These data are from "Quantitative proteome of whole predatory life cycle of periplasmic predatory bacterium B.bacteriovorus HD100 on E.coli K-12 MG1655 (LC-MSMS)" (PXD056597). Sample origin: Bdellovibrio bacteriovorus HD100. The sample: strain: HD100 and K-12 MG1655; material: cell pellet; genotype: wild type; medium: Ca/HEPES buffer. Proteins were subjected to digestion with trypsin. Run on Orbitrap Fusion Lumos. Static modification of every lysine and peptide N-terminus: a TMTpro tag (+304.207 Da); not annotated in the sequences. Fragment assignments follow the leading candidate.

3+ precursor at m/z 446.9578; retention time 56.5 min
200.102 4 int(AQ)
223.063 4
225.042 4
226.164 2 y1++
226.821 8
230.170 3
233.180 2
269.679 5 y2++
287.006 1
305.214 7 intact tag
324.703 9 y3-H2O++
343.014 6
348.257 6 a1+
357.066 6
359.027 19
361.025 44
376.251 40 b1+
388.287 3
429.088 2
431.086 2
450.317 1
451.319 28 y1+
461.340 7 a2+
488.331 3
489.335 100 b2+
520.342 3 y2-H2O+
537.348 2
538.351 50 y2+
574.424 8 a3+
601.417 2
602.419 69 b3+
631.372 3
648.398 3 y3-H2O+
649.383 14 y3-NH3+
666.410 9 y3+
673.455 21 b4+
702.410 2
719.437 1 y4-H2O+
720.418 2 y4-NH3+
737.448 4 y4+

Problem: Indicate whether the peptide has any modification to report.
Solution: None.

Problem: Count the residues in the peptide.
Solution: The peptide is 7 residues long.

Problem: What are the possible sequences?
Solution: {"ALLAQSK": "99%"}

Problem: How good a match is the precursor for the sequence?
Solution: Error -0.9 ppm vs. calculated m/z 446.9582.

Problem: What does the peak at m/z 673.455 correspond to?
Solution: The signal at m/z 673.455 is annotated b4+: the first 4 residues (ALLA), charge 1+.

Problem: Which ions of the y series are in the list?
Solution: y1, y2, y3 and y4.

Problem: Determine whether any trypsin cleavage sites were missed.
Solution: None were missed.